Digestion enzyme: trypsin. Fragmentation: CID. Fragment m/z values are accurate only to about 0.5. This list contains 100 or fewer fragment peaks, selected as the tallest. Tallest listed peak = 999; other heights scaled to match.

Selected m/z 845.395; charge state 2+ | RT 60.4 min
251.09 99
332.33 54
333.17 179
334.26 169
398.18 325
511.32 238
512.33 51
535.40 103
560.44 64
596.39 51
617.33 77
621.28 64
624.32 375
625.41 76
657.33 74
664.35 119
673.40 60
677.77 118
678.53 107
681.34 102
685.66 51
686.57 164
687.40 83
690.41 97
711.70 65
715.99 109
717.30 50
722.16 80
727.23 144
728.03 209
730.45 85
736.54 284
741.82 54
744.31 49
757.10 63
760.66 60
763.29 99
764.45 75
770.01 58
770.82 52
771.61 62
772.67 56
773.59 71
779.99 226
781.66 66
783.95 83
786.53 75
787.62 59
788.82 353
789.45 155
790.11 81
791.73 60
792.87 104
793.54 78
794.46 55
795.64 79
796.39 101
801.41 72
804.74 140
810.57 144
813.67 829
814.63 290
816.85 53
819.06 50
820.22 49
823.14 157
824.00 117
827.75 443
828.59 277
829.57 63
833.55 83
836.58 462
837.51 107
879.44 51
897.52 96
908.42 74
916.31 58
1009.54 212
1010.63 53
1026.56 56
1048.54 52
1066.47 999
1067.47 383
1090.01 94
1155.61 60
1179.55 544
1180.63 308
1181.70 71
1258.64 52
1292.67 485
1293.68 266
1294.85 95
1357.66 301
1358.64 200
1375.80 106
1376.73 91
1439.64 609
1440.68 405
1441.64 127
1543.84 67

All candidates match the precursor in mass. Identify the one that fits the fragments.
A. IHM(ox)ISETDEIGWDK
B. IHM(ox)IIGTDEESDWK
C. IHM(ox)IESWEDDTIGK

Best fit: B
Matched b and y ions per candidate: 11 for A, 22 for B and 12 for C.

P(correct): 99%
Peak labels: 1066.47 [y9], 1439.64 [y12], 1179.55 [y10], 1292.67 [y11], 836.58 [precursor-H2O++], 1440.68 [y12 13C], 1067.47 [y9 13C], 624.32 [b5], 788.82 [y13++], 398.18 [b3], 1180.63 [y10 13C], 1357.66 [b12], 1293.68 [y11 13C], 511.32 [b4], 779.99 [y13-H2O++], 1009.54 [y8], 1358.64 [b12 13C], 333.17 [y2], 664.35 [y5], 535.40 [y4], 681.34 [b6], 251.09 [b2], 897.52 [b8], 625.41 [b5 13C], 908.42 [y7], 1543.84 [b13], 1155.61 [b10], 1026.56 [b9], 1010.63 [y8 13C], 1048.54 [y9-H2O], 596.39 [a5], 512.33 [b4 13C], 879.44 [b8-H2O]